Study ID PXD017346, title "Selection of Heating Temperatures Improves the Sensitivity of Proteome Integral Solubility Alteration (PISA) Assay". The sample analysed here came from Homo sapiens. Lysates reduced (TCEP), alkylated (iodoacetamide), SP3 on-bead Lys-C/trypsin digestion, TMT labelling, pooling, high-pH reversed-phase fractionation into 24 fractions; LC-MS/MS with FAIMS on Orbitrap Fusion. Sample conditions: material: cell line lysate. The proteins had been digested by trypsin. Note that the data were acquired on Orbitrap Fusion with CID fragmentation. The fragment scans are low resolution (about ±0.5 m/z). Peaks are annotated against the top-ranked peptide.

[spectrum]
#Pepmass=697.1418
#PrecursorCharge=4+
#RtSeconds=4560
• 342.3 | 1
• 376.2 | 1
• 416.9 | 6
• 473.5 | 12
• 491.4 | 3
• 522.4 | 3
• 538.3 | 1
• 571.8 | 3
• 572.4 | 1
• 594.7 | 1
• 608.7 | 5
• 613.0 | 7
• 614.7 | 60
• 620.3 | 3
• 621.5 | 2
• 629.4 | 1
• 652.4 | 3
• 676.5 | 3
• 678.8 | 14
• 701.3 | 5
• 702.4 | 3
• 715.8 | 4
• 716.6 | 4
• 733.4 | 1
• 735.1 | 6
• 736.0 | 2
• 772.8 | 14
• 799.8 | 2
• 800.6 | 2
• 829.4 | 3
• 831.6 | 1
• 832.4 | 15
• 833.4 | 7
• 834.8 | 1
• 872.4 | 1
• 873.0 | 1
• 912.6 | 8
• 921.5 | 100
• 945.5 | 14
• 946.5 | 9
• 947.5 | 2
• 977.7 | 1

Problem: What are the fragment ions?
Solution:
473.5 → b6++
614.7 → y17+++
678.8 → b10++
701.3 → b4
702.4 → b4 13C
715.8 → y13++
772.8 → y14++ or y21+++
832.4 → y7 or b5
945.5 → b6
946.5 → b6 13C

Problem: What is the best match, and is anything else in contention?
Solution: (+229.16)-QLTEMLPSILNQLGADSLTSLRR (99%)

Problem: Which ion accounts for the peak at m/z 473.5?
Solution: m/z: 473.5 | Ion: b6++ | Description: the first 6 residues (QLTEML), charge 2+

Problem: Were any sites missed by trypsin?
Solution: 1: after R22.

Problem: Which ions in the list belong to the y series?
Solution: y13 and y17.

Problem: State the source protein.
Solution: Transcription factor BTF3 (BTF3, P20290), residues 142 to 164.